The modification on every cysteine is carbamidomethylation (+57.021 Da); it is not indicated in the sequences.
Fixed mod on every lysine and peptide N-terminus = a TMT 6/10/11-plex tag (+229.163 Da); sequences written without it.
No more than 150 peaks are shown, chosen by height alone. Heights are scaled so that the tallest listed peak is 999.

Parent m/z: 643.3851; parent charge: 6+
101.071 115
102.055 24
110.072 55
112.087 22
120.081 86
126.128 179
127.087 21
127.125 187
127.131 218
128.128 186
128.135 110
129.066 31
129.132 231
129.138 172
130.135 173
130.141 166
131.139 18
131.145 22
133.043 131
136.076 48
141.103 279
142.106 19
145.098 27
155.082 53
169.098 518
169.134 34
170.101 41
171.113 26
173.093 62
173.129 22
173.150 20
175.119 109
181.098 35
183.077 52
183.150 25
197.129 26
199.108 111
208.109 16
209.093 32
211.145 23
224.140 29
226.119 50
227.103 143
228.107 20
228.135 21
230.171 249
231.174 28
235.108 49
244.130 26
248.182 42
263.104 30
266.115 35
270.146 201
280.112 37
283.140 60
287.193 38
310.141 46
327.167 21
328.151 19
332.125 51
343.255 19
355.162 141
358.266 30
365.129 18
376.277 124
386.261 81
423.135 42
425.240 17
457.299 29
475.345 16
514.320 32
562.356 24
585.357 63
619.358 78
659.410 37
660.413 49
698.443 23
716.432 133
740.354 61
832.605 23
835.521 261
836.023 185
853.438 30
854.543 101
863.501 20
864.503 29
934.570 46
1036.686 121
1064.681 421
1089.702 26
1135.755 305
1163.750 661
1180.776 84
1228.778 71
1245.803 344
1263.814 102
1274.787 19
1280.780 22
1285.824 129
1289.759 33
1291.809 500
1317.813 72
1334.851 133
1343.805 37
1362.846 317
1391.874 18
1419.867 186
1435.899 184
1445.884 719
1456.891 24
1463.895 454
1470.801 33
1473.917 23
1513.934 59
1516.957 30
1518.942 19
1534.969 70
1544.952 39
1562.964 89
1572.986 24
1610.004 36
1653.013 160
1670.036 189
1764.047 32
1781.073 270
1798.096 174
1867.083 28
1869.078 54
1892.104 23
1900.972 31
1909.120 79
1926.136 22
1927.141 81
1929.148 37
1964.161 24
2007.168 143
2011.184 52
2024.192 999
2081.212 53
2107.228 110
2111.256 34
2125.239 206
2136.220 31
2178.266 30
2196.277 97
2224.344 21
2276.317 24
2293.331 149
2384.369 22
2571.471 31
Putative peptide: GVAGALRPLVQATVPATPEQPVLDLKRPFLSR [firm, 99%]
Molecular formula: C170[13C]8H298N46[15N]2O46
Monoisotopic mass: 3854.2664 Da
Share of listed intensity explained: 83%
Neutral mass: 3854.267 Da
Peak labels: 2024.192 -> y15+, 1445.884 -> b13-H2O+, 1163.750 -> b10+, 169.098 -> int PA, 1291.809 -> b11+, 1463.895 -> b13+, 1064.681 -> b9+, 1245.803 -> y8+, 1362.846 -> b12+, 1135.755 -> a10+, 141.103 -> int PA-CO, 1781.073 -> y13-NH3+, 835.521 -> y12++, 230.171 -> tag ion, 129.132 -> reporter, 127.131 -> reporter, 2125.239 -> y16+, 270.146 -> int PAT, 1670.036 -> y12+, 127.125 -> reporter, 128.128 -> reporter, 836.023 -> y12++ isotope, 1435.899 -> a13+, 126.128 -> reporter, 1798.096 -> y13+, 130.135 -> reporter, 129.138 -> reporter, 130.141 -> reporter, 1653.013 -> y12-NH3+, 2293.331 -> y18+, 227.103 -> int PE, 2007.168 -> y15-NH3+, 355.162 -> int PEQ, 1334.851 -> a12+, 1036.686 -> a9+, 101.071 -> Q immonium, 199.108 -> int TP, 128.135 -> reporter, 2107.228 -> y16-H2O+, 175.119 -> y1+, 1263.814 -> a11+, 854.543 -> b7+, 2196.277 -> y17+, 1562.964 -> b14+, 120.081 -> F immonium, 386.261 -> b2+, 1927.141 -> y14+, 1909.120 -> y14-H2O+, 619.358 -> y5+, 1228.778 -> y8-NH3+, 1534.969 -> a14+, 585.357 -> b5+, 173.093 -> int AT, 155.082 -> int AT-H2O, 226.119 -> int QP, 310.141 -> int TPE-H2O, 934.570 -> b8-NH3+, 170.101 -> int PA isotope, 1544.952 -> b14-H2O+, 287.193 -> b1+, 1929.148 -> b18+, 1343.805 -> y9-NH3+, 181.098 -> int TP-H2O, 169.134 -> int VP-CO, 209.093 -> int PE-H2O, 514.320 -> b4+, 129.066 -> int AG, 2178.266 -> y17-H2O+, 358.266 -> a2+, 457.299 -> b3+, 231.174 -> tag ion isotope, 145.098 -> int AT-CO, 171.113 -> int VA, 197.129 -> int VP, 183.150 -> int PL-CO, 2276.317 -> y18-NH3+, 1572.986 -> y11+, 102.055 -> E immonium, 1456.891 -> y10-NH3+, 1473.917 -> y10+, 211.145 -> int PL, 698.443 -> b6+, 112.087 -> R-NH3 immonium, 131.145 -> reporter, 228.135 -> int VQ, 228.107 -> int PE isotope, 1274.787 -> b11-NH3+, 142.106 -> int PA-CO isotope, 328.151 -> int TPE, 131.139 -> reporter, 425.240 -> int PVLD

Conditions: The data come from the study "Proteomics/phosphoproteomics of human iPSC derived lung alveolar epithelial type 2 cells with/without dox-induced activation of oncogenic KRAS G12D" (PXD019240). Material from Homo sapiens was analysed. Sample details: strain: iPSC line with NKX2-1 GFP and SFTPC tdTomato reporters; material: iPSC-derived alveolar epithelial type 2 cells; genotype: doxycycline-inducible KRAS G12D in AAVS1; extract: whole proteome; tmt mix: doxycycline vs vehicle. Protease: trypsin. MS used: Q Exactive HF-X. Processing: isotope clusters collapsed and converted to charge 1; other peaks left as measured.